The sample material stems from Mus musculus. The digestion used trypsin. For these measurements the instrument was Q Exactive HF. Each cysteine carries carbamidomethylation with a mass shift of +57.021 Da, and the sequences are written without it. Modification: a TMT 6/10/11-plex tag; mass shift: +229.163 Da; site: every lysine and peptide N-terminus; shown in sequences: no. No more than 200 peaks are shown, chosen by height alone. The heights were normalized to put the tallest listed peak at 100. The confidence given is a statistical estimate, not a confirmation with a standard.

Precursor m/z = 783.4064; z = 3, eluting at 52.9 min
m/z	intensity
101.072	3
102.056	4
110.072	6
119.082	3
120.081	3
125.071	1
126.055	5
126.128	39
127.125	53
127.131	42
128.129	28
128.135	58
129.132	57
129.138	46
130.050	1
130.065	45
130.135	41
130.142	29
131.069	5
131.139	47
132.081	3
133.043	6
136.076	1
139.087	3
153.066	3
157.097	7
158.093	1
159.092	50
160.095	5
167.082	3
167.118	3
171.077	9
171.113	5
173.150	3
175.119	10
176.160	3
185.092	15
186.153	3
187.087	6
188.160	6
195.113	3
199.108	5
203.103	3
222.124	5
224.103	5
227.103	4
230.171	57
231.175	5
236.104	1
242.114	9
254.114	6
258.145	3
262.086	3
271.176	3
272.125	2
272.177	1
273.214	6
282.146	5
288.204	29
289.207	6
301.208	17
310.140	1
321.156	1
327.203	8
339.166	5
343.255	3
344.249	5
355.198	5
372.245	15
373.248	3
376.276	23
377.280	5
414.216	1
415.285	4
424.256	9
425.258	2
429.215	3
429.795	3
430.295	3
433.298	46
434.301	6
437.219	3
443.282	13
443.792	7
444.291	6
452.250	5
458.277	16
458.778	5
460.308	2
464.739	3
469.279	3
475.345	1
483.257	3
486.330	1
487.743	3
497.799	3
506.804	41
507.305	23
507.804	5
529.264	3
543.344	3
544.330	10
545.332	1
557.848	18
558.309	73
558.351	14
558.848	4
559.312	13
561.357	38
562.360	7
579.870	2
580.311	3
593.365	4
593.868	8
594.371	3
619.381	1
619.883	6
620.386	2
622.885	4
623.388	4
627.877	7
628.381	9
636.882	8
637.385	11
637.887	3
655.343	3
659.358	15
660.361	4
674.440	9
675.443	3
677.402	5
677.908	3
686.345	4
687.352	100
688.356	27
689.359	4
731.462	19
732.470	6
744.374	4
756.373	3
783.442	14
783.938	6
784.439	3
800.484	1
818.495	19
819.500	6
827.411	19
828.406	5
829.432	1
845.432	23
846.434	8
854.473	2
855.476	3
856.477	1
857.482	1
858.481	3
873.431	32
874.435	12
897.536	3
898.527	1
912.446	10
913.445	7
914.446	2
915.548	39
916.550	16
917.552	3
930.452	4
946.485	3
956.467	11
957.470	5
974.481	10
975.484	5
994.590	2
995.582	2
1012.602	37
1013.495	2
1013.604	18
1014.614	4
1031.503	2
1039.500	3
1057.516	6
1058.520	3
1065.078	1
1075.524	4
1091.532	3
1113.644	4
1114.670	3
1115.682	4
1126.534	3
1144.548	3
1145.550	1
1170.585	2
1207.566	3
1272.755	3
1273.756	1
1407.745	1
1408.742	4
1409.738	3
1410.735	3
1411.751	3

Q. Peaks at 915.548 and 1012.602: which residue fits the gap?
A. The gap comes to 97.054. The residue that fits is proline (P), residue mass 97.053.

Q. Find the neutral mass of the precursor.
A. By the relation M = (m/z − 1.00728) × 3, M is 2347.197 Da.

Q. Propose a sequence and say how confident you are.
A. AAADEWTTCTPPSGLQGK
Match probability: 99%
Could also be: -

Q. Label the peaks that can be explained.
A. y1+ at 376.276; y2+ at 433.298; y3+ at 561.357; y4+ at 674.440; y5+ at 731.462; y6+ at 818.495; y7+ at 915.548; y7++ at 458.277; y8+ at 1012.602; y8++ at 506.804; y9+ at 1113.644; b1+ at 301.208; b2+ at 372.245; b3+ at 443.282; b4+ at 558.309; b5+ at 687.352; b6+ at 873.431; b7+ at 974.481; b8+ at 1075.524; y3-H2O+ at 543.344; y3-NH3+ at 544.330; y6-H2O+ at 800.484; y7-H2O+ at 897.536; y7-NH3+ at 898.527; y8-H2O+ at 994.590; y8-H2O++ at 497.799; b7-H2O+ at 956.467; b8-H2O+ at 1057.516; a1+ at 273.214; a2+ at 344.249; a3+ at 415.285; a5+ at 659.358; a6+ at 845.432; a7+ at 946.485; int(PS-CO) at 157.097; int(PS-H2O) at 167.082; int(PP-CO) at 167.118; int(GL) at 171.113; int(PS) at 185.092; int(PP) at 195.113; int(TP) at 199.108; int(TT) at 203.103; int(PSG-H2O) at 224.103; int(PSG) at 242.114; int(SGL) at 258.145; int(TC) at 262.086; int(PPS) at 282.146; int(PPSG) at 339.166; int(PSGL) at 355.198; int(PPSGL) at 452.250; int(PSGLQ) at 483.257; int(PPSGLQ) at 580.311; imm(Q) at 101.072; imm(E) at 102.056; imm(C(cam)) at 133.043; imm(W) at 159.092; whole tag at 230.171; reporter at 126.128; reporter at 127.125; reporter at 127.131; reporter at 128.129; reporter at 128.135; reporter at 129.132; reporter at 129.138; reporter at 130.135; reporter at 130.142; reporter at 131.139; imm(W) 13C at 160.095; whole tag 13C at 231.175; b2+ 13C at 373.248; y1+ 13C at 377.280; y2+ 13C at 434.301; y7++ 13C at 458.778; y8++ 13C at 507.305; y8++ 13C2 at 507.804; y3-NH3+ 13C at 545.332; b4+ 13C at 559.312; y3+ 13C at 562.360; a5+ 13C at 660.361; y4+ 13C at 675.443; b5+ 13C at 688.356; b5+ 13C2 at 689.359; y5+ 13C at 732.470; y6+ 13C at 819.500; a6+ 13C at 846.434; b6+ 13C at 874.435; y7+ 13C at 916.550; y7+ 13C2 at 917.552; b7-H2O+ 13C at 957.470; b7+ 13C at 975.484; y8+ 13C at 1013.604; y8+ 13C2 at 1014.614; b8-H2O+ 13C at 1058.520

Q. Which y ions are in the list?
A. y1, y2, y3, y4, y5, y6, y7, y8 and y9.